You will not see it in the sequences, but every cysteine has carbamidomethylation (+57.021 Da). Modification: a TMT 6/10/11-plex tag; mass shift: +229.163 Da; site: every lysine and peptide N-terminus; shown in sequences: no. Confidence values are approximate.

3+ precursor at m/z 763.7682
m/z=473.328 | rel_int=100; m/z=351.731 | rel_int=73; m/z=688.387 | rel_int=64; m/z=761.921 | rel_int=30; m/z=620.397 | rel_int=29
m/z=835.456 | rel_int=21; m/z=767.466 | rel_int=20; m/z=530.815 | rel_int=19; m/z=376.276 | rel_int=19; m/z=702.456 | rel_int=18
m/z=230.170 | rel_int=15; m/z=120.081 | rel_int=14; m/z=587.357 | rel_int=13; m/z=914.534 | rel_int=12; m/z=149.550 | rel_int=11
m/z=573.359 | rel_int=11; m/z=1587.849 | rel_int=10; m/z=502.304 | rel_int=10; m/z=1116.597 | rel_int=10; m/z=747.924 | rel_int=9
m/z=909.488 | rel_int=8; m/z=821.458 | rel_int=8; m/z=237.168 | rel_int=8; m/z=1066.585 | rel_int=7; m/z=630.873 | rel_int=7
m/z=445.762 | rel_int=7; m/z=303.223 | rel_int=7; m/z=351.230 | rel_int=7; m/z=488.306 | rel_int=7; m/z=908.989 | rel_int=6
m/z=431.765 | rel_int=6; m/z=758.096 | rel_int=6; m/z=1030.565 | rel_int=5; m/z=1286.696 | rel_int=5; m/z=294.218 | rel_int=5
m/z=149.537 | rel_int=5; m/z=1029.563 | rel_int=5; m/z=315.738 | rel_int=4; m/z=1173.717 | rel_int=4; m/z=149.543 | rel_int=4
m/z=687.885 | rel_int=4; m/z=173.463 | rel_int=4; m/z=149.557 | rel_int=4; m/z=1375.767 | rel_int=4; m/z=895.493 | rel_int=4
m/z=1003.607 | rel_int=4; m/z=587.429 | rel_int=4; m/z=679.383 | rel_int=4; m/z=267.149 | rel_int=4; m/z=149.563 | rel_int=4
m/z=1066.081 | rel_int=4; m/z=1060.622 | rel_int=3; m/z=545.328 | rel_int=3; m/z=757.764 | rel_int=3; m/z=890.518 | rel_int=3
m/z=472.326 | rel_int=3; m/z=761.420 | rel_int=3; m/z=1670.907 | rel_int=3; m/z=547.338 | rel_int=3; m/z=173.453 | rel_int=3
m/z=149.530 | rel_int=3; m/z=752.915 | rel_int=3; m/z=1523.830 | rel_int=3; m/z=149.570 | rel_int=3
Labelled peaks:
mz,ion
376.276,y(1)
473.328,y(2)
237.168,y(2)++
620.397,y(3)
767.466,y(4)
914.534,y(5)
1029.563,y(6)
1116.597,y(7)
1286.696,y(9)
1587.849,y(12)
587.429,b(1)
294.218,b(1)++
702.456,b(2)
351.731,b(2)++
890.518,b(4)
445.762,b(4)++
1003.607,b(5)
502.304,b(5)++
1060.622,b(6)
530.815,b(6)++
1173.717,b(7)
587.357,b(7)++
630.873,b(8)++
1375.767,b(9)
688.387,b(9)++
761.921,b(10)++
835.456,b(11)++
908.989,b(12)++
679.383,b(9)-H2O++
752.915,b(10)-H2O++
757.764,prec-H2O+++
758.096,prec-NH3+++
120.081,Imm-F
230.170,whole tag
909.488,b(12)++ 13C
1030.565,y(6) 13C
Proposed sequence: KN[Deamidated]GMIGLSDFFFPK [near certain]
Modified residues: deamidation on N2
Formula: C100[13C]12H172N19[15N]3O26S
Calculated mass: 2288.2847 Da
Mass error: -0.9 ppm
Explained intensity: 81%
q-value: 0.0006
Measured neutral mass: 2288.283 Da
Order taken from the database: G3-M4

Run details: The material is from Homo sapiens. Experimental condition: material: sperm from semen; clinical group: normal. Proteins were proteolysed with trypsin. Instrument = Orbitrap Fusion; fragmentation = HCD.